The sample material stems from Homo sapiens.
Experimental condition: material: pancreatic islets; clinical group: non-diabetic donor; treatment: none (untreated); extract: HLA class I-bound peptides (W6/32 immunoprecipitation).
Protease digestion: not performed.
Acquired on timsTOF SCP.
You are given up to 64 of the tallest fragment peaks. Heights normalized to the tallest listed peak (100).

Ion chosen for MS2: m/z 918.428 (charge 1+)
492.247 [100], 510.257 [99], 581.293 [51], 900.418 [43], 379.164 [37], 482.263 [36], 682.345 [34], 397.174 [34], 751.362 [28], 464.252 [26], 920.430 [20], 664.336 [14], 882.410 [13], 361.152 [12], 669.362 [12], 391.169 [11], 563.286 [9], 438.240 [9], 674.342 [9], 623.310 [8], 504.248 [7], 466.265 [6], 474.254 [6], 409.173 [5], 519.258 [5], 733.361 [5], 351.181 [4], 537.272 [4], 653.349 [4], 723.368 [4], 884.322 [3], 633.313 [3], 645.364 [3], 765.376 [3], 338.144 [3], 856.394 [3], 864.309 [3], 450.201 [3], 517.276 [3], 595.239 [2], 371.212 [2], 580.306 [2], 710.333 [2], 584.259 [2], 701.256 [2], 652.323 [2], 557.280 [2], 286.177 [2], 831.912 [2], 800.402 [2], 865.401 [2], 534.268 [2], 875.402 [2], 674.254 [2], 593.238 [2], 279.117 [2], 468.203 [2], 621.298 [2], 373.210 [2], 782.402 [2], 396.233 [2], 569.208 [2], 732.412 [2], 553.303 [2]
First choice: [Gln->pyro-Glu]-QPSTIATSM
Reliability: confident
Molecular formula: C38H63N9O15S | Monoisotopic mass: 917.4164 Da | Explained intensity: 72% | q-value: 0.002 | Source protein: Eukaryotic translation initiation factor 6 (EIF6, P56537) | Residues: 228-236
Matched peaks:
286.177: internal TIA
338.144: y3
373.210: internal STIA
379.164: b4-18
391.169: y4-18
397.174: b4
409.173: y4
482.263: a5
492.247: b5-18
504.248: y5-18
510.257: b5
553.303: a6
563.286: b6-18
581.293: b6
623.310: y6
664.336: b7-18
682.345: b7
710.333: y7
751.362: b8-18
900.418: parent-18